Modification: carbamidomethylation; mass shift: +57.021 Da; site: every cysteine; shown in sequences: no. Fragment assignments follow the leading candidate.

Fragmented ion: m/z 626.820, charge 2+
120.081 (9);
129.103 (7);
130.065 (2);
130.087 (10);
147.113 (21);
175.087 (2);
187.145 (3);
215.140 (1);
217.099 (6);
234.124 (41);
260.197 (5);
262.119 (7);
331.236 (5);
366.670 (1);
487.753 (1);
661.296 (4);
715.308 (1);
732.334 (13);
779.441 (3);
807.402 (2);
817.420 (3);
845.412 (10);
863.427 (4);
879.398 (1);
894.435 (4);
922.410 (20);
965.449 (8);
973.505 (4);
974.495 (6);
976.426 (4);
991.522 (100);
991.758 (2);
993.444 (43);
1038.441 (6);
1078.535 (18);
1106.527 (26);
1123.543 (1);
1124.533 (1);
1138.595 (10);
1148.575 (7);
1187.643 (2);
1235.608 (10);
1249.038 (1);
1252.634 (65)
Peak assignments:
147.113,y1 +K
260.197,y2 +I
331.236,y3 +A
779.441,y6 +RYE
991.522,y8 +PD
1138.595,y9 +F
262.119,b2 +NF
922.410,b7
993.444,b8 +A
1106.527,b9 +I
129.103,y1-H2O
130.087,y1-NH3
973.505,y8-H2O
974.495,y8-NH3
487.753,y8-NH3²⁺
976.426,b8-NH3
234.124,a2
965.449,a8
1078.535,a9
1252.634,precursor
661.296,internal-PDRYE
732.334,internal-PDRYEA
120.081,imm. F
Sequence: NFPDRYEAIK [99%]
Formula: C57H85N15O17 | Monoisotopic mass: 1251.6248 Da | Protein's organism: Trichoplusia ni

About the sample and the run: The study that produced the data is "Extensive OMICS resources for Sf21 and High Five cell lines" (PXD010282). Species in the dataset: Spodoptera frugiperda and Trichoplusia ni. Experimental condition: strain: High Five; material: cells; extract: tryptic peptides, high pH reversed-phase prefractionated; method: MaxQuant Andromeda peak list, HCD FTMS. The digestion used trypsin. The peak lists were processed by MaxQuant, which moves fragments of known charge to their 1+ m/z.